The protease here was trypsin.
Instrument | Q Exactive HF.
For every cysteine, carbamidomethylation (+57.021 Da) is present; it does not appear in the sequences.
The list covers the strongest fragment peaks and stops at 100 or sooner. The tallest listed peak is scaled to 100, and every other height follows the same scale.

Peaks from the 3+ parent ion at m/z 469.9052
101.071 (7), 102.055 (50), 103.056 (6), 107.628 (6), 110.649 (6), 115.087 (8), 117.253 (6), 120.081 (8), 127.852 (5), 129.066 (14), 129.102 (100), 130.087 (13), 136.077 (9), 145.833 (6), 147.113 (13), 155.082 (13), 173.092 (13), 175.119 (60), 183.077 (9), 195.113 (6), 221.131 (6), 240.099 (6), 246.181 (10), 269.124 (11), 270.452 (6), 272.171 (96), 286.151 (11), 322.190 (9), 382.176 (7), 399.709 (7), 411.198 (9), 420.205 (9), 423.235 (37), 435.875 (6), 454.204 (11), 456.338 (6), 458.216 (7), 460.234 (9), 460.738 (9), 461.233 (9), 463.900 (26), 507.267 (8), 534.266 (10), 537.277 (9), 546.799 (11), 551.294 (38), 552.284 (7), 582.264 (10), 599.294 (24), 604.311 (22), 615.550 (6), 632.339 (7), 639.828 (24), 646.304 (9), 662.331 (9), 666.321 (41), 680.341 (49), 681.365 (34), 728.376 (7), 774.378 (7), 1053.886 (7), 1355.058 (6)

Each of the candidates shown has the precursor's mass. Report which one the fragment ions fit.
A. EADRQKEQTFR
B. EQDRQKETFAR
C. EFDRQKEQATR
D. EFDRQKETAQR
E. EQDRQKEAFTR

Answer: A

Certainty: near certain
Peak identities: y1 = 175.119; y2 = 322.190; y3 = 423.235; y4 = 551.294; y5 = 680.341; y8 2+ = 546.799; y9 2+ = 604.311; y10 2+ = 639.828; b6 = 728.376; y4-NH3 = 534.266; y5-H2O = 662.331; y7-NH3 2+ = 460.234; b2-H2O = 183.077; b4-H2O = 454.204; b5-H2O = 582.264; b7-H2O 2+ = 420.205; a1 = 102.055; a2 = 173.092; precursor-H2O 3+ = 463.900; imm Q = 101.071; imm F = 120.081; y7-NH3 2+ isotope = 460.738